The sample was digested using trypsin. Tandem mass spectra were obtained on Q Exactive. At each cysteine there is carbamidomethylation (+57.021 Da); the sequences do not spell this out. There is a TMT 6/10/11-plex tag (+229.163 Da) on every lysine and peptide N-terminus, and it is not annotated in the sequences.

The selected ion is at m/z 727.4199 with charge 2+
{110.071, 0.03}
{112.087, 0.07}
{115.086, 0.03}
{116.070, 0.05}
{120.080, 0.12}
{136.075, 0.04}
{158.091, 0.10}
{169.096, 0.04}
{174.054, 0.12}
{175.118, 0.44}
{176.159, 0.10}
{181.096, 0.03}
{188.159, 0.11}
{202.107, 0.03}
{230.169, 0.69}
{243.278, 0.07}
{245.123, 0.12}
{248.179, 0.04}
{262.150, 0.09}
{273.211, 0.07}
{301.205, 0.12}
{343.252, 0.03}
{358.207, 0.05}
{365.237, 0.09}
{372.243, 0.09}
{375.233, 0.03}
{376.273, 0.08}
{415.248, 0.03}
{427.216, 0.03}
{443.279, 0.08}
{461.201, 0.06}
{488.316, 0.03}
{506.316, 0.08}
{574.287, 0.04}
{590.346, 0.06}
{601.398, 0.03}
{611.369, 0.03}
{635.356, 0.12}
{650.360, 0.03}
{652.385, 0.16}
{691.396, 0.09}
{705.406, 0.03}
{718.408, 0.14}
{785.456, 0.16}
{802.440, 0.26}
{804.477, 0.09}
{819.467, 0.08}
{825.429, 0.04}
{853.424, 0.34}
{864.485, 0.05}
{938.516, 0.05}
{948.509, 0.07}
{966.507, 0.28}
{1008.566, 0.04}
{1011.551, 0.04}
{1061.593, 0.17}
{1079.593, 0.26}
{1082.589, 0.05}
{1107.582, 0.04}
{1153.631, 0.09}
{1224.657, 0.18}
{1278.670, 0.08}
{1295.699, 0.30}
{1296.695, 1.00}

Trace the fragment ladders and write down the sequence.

Precursor (2+) at m/z 727.4199: neutral mass 1452.825 Da.

Series: y; read from: C-terminus; start: water plus a proton (19.018):
y1 175.118: +156.100 = R
y2 262.150: +87.032 = S
y3 375.233: +113.083 = L/I
y? 650.360: +275.127 = a gap that could be F + Q
y? 864.485: +214.125 = a gap that could be L/I + T
y? 1011.551: +147.066 = F
y? 1082.589: +71.038 = A
y? 1153.631: +71.042 = A
Gap from the last y ion to MH+: 300.20 = A with the terminal +229.16

With a proton (1.007) as the starting point, the b ladder from the N-terminus reads:
b1 301.205: +300.198 = A with the terminal +229.16
b2 372.243: +71.038 = A
b3 443.279: +71.036 = A
b4 590.346: +147.067 = F
b5 691.396: +101.050 = T
b6 804.477: +113.081 = L/I
b8 1008.566: +204.089 = a gap that could be F + G
b9 1079.593: +71.027 = A
End of the b ladder to MH+ - H2O: 356.23 = unidentified residues

That gives AAAFTL[gap 204.089]ALSR; these steps do not settle the rest. Leu and Ile weigh the same, so both are written L.

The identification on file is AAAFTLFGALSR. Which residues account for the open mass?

204.089: FG, 204.090 by calculation
The whole peptide comes to 1452.829 Da, against 1452.825 measured.

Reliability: confident, 99%
Peak labels:
175.118 → y1
262.150 → y2
375.233 → y3
650.360 → y6
864.485 → y8
1011.551 → y9
1082.589 → y10
1153.631 → y11
301.205 → b1
372.243 → b2
443.279 → b3
590.346 → b4
691.396 → b5
804.477 → b6
1008.566 → b8
1079.593 → b9
158.091 → y1-NH3
245.123 → y2-NH3
358.207 → y3-NH3
1061.593 → b9-H2O
273.211 → a1
718.408 → prec-H2O²⁺
112.087 → immonium R-NH3
120.080 → immonium F
230.169 → whole tag